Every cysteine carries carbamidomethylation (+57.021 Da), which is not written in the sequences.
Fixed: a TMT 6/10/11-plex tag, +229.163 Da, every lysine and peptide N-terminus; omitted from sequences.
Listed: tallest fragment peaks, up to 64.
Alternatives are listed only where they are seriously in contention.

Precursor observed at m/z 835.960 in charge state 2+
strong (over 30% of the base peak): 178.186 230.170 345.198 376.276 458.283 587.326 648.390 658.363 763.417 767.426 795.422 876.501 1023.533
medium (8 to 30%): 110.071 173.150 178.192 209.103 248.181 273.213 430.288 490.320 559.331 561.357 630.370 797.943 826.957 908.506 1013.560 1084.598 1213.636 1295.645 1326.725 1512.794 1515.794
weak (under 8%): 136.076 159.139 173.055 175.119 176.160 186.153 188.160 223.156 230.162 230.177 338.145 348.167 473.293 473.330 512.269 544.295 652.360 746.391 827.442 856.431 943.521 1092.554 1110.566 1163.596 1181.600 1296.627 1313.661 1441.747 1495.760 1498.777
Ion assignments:
376.276 → y1 +K
490.320 → y2 +N
561.357 → y3 +A
648.390 → y4 +S
763.417 → y5 +D
876.501 → y6 +I
1013.560 → y7 +H
1084.598 → y8 +A
1213.636 → y9 +E
1326.725 → y10 +L
345.198 → b1 +D
458.283 → b2 +L
587.326 → b3 +E
658.363 → b4 +A
795.422 → b5 +H
908.506 → b6 +I
1023.533 → b7 +D
512.269 → b7++
1110.566 → b8 +S
1181.600 → b9 +A
1295.645 → b10 +N
473.293 → y2-NH3
746.391 → y5-NH3
1092.554 → b8-H2O
1163.596 → b9-H2O
430.288 → a2
559.331 → a3
630.370 → a4
767.426 → a5
826.957 → prec-H2O++
827.442 → prec-NH3++
209.103 → internal AH
338.145 → internal EAH
110.071 → imm. H
230.170 → cleaved tag
Sequence: DLEAHIDSANK
Certainty: 99%
Close rivals: none
Chemical formula: C66[13C]8H121N17[15N]2O24 | Theoretical neutral mass: 1669.9041 Da | Explained intensity: 78% | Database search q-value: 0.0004 | Precursor neutral mass: 1669.905 Da | Residues the ladder does not order: none

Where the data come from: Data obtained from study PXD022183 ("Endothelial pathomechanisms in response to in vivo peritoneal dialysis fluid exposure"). Organism: Homo sapiens. Proteins were proteolysed with trypsin. Acquired on Q Exactive with HCD.